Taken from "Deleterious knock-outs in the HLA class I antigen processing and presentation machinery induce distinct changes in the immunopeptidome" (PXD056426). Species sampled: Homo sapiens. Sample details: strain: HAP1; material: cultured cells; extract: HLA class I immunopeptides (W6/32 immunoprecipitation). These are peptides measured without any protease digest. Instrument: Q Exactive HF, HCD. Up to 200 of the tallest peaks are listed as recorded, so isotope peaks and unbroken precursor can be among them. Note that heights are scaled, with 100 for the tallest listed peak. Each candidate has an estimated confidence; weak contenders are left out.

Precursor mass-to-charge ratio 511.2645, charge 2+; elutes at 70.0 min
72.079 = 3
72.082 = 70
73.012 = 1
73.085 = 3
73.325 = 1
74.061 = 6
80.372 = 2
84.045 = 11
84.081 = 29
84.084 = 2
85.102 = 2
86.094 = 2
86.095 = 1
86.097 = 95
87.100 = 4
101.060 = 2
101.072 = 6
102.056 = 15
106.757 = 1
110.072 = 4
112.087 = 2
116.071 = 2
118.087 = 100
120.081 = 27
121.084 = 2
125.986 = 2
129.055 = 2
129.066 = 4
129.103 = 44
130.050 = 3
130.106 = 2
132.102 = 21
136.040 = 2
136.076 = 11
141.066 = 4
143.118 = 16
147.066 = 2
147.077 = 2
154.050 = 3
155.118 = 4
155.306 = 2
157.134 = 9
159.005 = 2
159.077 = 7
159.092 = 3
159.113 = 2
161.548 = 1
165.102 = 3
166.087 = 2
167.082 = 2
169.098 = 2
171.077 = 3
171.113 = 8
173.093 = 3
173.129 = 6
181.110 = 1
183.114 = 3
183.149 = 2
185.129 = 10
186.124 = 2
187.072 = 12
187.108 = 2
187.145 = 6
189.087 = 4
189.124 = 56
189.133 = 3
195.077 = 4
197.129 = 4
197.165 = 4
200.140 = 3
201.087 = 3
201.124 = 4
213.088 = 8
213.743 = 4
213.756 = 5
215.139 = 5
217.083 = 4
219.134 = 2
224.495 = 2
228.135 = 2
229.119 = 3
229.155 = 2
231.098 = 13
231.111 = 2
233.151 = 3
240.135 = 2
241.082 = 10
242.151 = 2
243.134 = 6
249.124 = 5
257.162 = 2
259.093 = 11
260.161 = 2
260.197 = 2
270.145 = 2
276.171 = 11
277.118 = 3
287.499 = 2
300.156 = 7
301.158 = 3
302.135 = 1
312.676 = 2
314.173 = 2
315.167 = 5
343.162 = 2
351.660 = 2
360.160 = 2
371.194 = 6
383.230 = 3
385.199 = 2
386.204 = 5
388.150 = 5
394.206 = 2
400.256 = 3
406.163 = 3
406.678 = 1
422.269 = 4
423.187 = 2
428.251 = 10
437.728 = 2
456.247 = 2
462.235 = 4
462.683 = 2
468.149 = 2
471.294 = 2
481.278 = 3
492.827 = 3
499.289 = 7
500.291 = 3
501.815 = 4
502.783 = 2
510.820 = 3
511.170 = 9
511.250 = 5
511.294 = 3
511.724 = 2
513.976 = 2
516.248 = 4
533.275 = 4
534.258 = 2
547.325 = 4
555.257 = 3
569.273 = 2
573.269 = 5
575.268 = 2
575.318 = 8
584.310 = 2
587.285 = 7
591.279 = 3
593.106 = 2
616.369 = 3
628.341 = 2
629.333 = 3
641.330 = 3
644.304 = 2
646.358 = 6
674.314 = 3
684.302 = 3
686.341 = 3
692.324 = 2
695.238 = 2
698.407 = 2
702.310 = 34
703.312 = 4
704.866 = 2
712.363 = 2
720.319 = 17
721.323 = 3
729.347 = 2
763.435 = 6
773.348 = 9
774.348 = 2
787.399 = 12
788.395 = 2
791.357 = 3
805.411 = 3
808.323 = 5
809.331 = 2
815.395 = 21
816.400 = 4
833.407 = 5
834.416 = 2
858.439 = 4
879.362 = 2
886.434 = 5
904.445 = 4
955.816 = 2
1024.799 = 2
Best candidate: EEFKGEIAV - 99%
Molecular formula: C46H72N10O16; Calculated mass: 1020.5128 Da; Matched intensity: 60%; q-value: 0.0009; Protein match: Hydroxysteroid dehydrogenase-like protein 2 (HSDL2, Q6YN16); Measured neutral mass: 1020.514 Da; Order not shown by the fragments: none
Explained peaks: V immonium at 72.08; V immonium 13C at 73.09; E-H2O immonium at 84.05; K-NH3 immonium at 84.08; L/I immonium at 86.10; L/I immonium 13C at 87.10; a1 at 102.06; y1 at 118.09; F immonium at 120.08; F immonium 13C at 121.08; IA-CO internal at 157.13; GE-CO internal at 159.08; y2-H2O at 171.11; IA internal at 185.13; KG internal at 186.12; GE internal at 187.07; y2 at 189.12; EI-CO internal at 215.14; a2 at 231.10; b2-H2O at 241.08; EI internal at 243.13; EF-CO internal at 249.12; b2 at 259.09; FK internal at 276.17; EF internal at 277.12; GEI internal at 300.16; GEI internal 13C at 301.16; EIA internal at 314.17; KGE internal at 315.17; b6-H2O^2+ at 351.66; GEIA internal at 371.19; b3-H2O at 388.15; b3 at 406.16; KGEI internal at 428.25; EFKG internal at 462.24; b4-H2O at 516.25; b4 at 534.26; b5-H2O at 573.27; b5 at 591.28; y6 at 616.37; a6 at 692.32; b6-H2O at 702.31; b6-H2O 13C at 703.31; b6 at 720.32; b6 13C at 721.32; y7 at 763.44; a7 at 805.41; b7-H2O at 815.40; b7-H2O 13C at 816.40; b7 at 833.41; b7 13C at 834.42; b8-H2O at 886.43; b8 at 904.45